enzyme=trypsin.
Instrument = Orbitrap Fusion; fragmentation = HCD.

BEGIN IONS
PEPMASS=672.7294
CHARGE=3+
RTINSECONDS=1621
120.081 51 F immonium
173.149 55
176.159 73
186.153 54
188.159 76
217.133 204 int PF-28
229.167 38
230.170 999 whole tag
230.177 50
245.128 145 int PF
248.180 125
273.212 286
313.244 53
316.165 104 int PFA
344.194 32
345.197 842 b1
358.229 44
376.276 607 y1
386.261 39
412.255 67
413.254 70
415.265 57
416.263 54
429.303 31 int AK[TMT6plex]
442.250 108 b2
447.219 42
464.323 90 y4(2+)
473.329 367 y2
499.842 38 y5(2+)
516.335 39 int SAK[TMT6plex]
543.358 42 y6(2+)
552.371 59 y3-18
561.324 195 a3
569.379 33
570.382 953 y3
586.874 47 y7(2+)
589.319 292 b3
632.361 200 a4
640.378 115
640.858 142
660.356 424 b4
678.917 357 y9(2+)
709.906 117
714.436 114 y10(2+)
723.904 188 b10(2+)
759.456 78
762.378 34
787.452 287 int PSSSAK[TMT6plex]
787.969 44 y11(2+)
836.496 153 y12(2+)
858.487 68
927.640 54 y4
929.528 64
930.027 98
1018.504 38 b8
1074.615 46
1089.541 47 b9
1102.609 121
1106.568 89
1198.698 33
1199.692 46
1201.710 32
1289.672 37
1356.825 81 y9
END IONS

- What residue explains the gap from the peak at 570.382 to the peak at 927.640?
  Gap: 357.258 | Match: lysine (K) with a TMT 6/10/11-plex tag | Residue mass: 357.258

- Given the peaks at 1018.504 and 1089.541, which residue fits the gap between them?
  Peak-to-peak difference 71.037; matches alanine (A), residue mass 71.037.

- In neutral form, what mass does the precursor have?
  The expression (m/z − 1.00728) × 3 evaluates to 2015.166 Da.

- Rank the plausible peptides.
  [TMT6plex]-DPFAPSSSAK[TMT6plex]PPK[TMT6plex]
Conf.: near certain, 99%

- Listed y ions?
  y1, y2, y3, y4, y5, y6, y7, y9, y10, y11 and y12.